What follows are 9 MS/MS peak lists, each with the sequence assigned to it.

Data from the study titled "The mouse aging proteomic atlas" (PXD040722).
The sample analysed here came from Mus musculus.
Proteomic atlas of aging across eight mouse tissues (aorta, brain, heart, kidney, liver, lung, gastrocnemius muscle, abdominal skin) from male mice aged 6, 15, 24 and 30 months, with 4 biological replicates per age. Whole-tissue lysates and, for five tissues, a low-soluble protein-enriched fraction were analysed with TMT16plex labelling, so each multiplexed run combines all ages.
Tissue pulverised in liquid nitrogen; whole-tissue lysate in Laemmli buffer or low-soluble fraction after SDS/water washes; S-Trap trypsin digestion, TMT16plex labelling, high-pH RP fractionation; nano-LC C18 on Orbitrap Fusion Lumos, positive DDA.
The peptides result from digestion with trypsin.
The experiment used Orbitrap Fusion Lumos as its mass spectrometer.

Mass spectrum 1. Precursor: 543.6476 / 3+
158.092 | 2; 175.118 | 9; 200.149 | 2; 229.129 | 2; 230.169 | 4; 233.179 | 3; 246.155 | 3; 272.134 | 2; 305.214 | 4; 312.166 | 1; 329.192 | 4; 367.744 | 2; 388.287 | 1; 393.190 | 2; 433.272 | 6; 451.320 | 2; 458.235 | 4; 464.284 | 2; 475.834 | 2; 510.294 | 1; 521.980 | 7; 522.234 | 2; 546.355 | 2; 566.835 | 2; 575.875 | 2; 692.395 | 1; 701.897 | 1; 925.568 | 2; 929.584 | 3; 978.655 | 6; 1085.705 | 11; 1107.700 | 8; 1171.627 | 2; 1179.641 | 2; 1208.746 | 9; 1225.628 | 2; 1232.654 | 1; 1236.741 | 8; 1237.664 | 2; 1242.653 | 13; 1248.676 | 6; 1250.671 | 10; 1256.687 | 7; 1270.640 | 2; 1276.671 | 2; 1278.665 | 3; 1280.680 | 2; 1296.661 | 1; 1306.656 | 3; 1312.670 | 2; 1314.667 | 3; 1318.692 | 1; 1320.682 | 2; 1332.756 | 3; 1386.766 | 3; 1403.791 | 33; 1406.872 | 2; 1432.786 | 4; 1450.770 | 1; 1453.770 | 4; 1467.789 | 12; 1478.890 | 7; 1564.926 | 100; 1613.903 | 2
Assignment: [TMTpro]-QLK[TMTpro]EEM[Oxidation]AR
Estimated probability: 90%
Interpreted peaks:
- y1, 175.12
- y2, 246.16
- y3, 393.19
- y4, 522.23
- b1, 433.27
- b2, 546.36
- b3, 978.66
- b4, 1107.70
- b5, 1236.74
- b6^2, 692.40
- y1-NH3, 158.09
- y2-NH3, 229.13
- y3-CH4SO, 329.19
- y4-CH4SO, 458.24
- y7-NH3, 1179.64
- a5, 1208.75
- intact tag, 305.21

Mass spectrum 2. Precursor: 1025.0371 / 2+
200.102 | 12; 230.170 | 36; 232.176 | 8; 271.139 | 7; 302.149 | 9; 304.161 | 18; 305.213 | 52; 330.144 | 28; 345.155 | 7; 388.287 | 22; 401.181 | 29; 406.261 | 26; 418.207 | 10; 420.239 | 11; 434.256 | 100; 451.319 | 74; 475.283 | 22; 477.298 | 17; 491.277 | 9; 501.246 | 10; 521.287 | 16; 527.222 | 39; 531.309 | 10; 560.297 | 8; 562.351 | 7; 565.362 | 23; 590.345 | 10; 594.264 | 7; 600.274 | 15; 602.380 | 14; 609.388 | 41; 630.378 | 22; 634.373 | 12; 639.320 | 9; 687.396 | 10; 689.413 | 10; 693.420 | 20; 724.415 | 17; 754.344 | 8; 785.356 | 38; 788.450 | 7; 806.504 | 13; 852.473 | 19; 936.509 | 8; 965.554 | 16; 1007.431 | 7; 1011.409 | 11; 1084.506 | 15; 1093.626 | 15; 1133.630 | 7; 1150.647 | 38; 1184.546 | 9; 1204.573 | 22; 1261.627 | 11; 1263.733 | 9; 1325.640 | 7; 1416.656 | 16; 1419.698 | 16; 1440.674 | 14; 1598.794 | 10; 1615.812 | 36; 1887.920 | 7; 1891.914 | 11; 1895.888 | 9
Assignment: [+304.2071]-EPVGTC[+45.9877]FLQDGTK[+304.2071]
Estimated probability: 90%
Interpreted peaks:
- y1, 451.32
- y3, 609.39
- y4, 724.42
- y5, 852.47
- y6, 965.55
- y8, 1261.63
- y10, 1419.70
- y12, 1615.81
- b1, 434.26
- b2, 531.31
- b3, 630.38
- b4, 687.40
- b5, 788.45
- b7, 1084.51
- b9, 1325.64
- b10, 1440.67
- y12-NH3, 1598.79
- a1, 406.26
- a3, 602.38
- intact tag, 305.21

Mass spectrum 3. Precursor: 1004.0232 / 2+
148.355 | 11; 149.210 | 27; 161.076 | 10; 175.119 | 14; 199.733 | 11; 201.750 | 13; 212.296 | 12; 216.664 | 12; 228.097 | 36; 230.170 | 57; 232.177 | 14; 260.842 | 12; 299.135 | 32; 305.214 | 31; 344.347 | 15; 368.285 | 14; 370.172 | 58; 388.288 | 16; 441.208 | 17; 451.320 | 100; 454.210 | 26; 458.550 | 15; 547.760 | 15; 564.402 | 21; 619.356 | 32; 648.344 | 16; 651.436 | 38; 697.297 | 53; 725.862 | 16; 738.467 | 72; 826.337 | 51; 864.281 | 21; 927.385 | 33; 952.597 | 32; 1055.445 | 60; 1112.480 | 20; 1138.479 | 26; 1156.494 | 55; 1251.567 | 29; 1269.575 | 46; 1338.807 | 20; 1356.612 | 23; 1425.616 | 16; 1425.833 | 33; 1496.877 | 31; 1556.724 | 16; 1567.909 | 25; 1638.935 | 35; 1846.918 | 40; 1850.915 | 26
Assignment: [+304.2071]-C[+45.9877]QDETQTISSLK[+304.2071]
Estimated probability: 90%
Interpreted peaks:
- y1, 451.32
- y2, 564.40
- y3, 651.44
- y4, 738.47
- y6, 952.60
- b1, 454.21
- b3, 697.30
- b4, 826.34
- b5, 927.39
- b6, 1055.45
- b7, 1156.49
- b8, 1269.58
- b9, 1356.61
- b11, 1556.72
- b7-H2O, 1138.48
- b8-H2O, 1251.57
- b10-H2O, 1425.62
- intact tag, 305.21

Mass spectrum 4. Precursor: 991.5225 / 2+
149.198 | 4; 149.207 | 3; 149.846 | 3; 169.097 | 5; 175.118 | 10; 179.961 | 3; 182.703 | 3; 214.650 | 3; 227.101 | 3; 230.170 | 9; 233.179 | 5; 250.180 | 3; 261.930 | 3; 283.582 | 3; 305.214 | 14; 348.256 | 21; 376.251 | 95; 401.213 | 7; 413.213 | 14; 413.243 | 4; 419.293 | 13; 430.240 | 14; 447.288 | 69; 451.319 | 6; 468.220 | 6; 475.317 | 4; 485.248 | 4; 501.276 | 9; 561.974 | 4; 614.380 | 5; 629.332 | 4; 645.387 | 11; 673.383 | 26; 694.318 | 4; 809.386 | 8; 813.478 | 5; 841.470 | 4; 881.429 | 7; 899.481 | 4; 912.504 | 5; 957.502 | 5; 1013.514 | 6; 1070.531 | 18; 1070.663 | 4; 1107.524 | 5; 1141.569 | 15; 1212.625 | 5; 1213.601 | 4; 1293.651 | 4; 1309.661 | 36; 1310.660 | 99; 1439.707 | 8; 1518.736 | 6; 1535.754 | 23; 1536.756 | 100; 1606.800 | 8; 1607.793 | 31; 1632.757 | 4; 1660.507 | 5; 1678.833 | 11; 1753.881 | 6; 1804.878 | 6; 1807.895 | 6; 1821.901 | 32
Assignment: [TMTpro]-AAPEPAAGGGGAAAQAPSAR
Estimated probability: 99%
Interpreted peaks:
- y1, 175.12
- y4, 430.24
- y5, 501.28
- y6, 629.33
- y12, 1013.51
- y13, 1070.53
- y14, 1141.57
- y16, 1309.66
- y18, 1535.75
- y19, 1606.80
- b1, 376.25
- b2, 447.29
- b4, 673.38
- b6, 841.47
- b7, 912.50
- y4-NH3, 413.21
- y18-NH3, 1518.74
- a1, 348.26
- a2, 419.29
- a4, 645.39
- a6, 813.48
- int(AP), 169.10
- int(PE), 227.10
- intact tag, 305.21

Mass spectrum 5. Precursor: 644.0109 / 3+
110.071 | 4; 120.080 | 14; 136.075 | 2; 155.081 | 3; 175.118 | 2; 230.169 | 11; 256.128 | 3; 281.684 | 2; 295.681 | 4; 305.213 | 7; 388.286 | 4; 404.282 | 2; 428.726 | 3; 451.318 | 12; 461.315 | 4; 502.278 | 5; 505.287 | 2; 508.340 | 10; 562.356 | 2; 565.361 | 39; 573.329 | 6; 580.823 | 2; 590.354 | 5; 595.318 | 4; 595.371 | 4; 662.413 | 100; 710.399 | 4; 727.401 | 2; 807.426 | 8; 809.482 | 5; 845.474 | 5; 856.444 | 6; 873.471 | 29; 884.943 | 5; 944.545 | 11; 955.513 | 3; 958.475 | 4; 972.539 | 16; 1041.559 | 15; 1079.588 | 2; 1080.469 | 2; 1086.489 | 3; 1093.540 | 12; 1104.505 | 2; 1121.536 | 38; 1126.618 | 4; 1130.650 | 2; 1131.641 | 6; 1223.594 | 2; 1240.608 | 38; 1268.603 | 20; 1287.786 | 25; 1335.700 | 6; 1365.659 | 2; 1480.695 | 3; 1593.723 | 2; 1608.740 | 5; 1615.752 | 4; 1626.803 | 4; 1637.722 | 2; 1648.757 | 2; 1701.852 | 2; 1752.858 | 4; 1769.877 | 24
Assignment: [+304.2071]-REPGEVC[+45.9877]FPGGK[+304.2071]
Estimated probability: 90%
Interpreted peaks:
- y1, 451.32
- y2, 508.34
- y3, 565.36
- y4, 662.41
- y5, 809.48
- y6, 958.48
- b1, 461.32
- b2, 590.35
- b2^2, 295.68
- b5, 873.47
- b6, 972.54
- b7, 1121.54
- b8, 1268.60
- b9, 1365.66
- b2-NH3, 573.33
- b4-NH3, 727.40
- b5-NH3, 856.44
- b5-NH3^2, 428.73
- b6-NH3, 955.51
- b7-NH3, 1104.51
- a2, 562.36
- a5, 845.47
- a6, 944.55
- a7, 1093.54
- a8, 1240.61
- int(PG), 155.08
- F immonium, 120.08
- intact tag, 305.21

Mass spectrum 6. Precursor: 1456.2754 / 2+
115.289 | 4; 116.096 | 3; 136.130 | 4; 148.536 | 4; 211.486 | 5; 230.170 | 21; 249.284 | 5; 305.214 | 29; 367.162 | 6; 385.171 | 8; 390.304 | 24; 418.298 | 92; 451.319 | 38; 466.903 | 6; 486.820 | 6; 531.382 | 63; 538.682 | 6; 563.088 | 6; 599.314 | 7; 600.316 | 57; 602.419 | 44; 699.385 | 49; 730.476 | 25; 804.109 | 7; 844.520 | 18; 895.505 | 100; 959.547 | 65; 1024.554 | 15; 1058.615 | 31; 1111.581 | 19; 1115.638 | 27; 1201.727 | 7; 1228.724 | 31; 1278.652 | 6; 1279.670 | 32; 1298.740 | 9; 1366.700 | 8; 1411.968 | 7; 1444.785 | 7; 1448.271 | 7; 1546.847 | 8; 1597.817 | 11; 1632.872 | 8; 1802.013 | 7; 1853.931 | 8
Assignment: [+304.2071]-IIAQNDVGLSETSPASEPVVC[+45.9877]K[+304.2071]
Estimated probability: 90%
Interpreted peaks:
- y1, 451.32
- y2, 600.32
- y3, 699.39
- y5, 895.51
- y6, 1024.55
- y7, 1111.58
- y9, 1279.67
- y10, 1366.70
- y15, 1853.93
- b1, 418.30
- b2, 531.38
- b3, 602.42
- b4, 730.48
- b5, 844.52
- b6, 959.55
- b7, 1058.62
- b8, 1115.64
- b9, 1228.72
- b11, 1444.79
- b13, 1632.87
- a1, 390.30
- int(PASE), 385.17
- intact tag, 305.21

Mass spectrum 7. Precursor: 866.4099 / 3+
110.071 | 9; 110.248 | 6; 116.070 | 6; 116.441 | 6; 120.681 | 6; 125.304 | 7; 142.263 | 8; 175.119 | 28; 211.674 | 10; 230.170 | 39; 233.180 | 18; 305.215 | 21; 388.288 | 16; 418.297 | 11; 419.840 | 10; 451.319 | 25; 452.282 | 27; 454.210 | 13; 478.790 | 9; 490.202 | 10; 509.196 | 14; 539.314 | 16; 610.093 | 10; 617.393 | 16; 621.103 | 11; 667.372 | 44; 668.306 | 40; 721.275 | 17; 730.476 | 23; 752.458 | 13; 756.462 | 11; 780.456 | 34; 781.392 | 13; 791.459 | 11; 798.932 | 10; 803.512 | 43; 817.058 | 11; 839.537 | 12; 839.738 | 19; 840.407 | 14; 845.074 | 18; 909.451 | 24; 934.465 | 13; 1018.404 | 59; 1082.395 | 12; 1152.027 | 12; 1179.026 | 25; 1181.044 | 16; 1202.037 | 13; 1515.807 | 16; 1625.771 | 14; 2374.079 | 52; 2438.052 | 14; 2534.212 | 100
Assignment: [+304.2071]-C[+45.9877]VDLQSSK[+304.2071]PAEM[+15.9949]EAC[+45.9877]NR
Estimated probability: 90%
Interpreted peaks:
- y1, 175.12
- y4, 509.20
- y9, 1082.40
- b1, 454.21
- b3, 668.31
- b4, 781.39
- b5, 909.45
- b8, 1515.81
- y6-CH4SO, 721.28
- y9-CH4SO, 1018.40
- parent-CH4SO^3, 845.07
- intact tag, 305.22

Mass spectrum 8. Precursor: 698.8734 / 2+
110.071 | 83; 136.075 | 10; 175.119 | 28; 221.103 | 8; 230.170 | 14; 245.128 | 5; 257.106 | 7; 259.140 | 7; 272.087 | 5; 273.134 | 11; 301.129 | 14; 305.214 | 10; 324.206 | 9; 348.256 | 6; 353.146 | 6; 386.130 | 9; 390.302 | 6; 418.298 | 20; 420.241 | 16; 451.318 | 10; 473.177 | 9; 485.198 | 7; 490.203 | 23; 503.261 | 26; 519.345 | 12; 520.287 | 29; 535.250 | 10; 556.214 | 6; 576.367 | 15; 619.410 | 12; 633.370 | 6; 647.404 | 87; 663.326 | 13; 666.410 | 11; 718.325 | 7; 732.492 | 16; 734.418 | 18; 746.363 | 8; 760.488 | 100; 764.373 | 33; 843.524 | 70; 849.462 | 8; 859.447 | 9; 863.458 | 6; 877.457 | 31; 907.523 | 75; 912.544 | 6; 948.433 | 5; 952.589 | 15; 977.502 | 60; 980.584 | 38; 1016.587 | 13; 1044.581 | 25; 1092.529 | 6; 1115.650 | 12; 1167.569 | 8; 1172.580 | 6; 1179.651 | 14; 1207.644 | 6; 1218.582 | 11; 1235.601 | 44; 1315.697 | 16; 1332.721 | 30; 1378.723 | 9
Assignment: [TMTpro]-DNETIPFTR
Estimated probability: 99%
Interpreted peaks:
- y1, 175.12
- y4, 520.29
- y5, 633.37
- y6, 734.42
- y7, 863.46
- y8, 977.50
- b1, 420.24
- b3, 663.33
- b4, 764.37
- b5, 877.46
- y2-NH3, 259.14
- y4-NH3, 503.26
- b4-H2O, 746.36
- b5-H2O, 859.45
- a5, 849.46
- intact tag, 305.21

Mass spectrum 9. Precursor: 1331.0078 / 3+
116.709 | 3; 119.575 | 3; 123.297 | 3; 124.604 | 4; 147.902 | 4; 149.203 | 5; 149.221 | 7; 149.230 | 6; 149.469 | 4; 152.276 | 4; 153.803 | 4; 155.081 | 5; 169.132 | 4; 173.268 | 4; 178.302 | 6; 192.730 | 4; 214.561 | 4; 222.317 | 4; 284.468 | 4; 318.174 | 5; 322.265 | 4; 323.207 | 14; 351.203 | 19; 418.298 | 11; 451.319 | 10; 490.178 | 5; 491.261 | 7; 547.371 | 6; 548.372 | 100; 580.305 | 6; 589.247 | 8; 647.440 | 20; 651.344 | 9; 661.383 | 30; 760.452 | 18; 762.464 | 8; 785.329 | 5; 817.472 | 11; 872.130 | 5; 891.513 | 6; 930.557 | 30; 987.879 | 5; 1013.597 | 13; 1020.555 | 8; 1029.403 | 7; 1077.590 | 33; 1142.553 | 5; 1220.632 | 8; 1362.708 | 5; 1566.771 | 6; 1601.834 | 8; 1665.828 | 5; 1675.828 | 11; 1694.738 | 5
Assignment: [TMTpro]-IQDVGLM[Oxidation]PMGGM[Oxidation]VPGPVSAAAPASEAAEEEDVPK[TMTpro]
Estimated probability: 85%
Competing matches: [TMTpro]-IQDVGLM[Oxidation]PM[Oxidation]GGMVPGPVSAAAPASEAAEEEDVPK[TMTpro] 10%
The fragments leave the site open.
Interpreted peaks (best match):
- y1, 451.32
- y2, 548.37
- y3, 647.44
- y4, 762.46
- y5, 891.51
- y6, 1020.56
- y8, 1220.63
- y13, 1675.83
- b1, 418.30
- b3, 661.38
- b4, 760.45
- b5, 817.47
- b6, 930.56
- b7, 1077.59
- b10, 1362.71
- b12, 1566.77
- b13, 1665.83
- b7-CH4SO, 1013.60
- b13-CH4SO, 1601.83
- int(PG), 155.08
- int(VPGP), 351.20
- int(PMGGM[Oxidation]), 490.18
- int(PMGGM[Oxidation]V), 589.25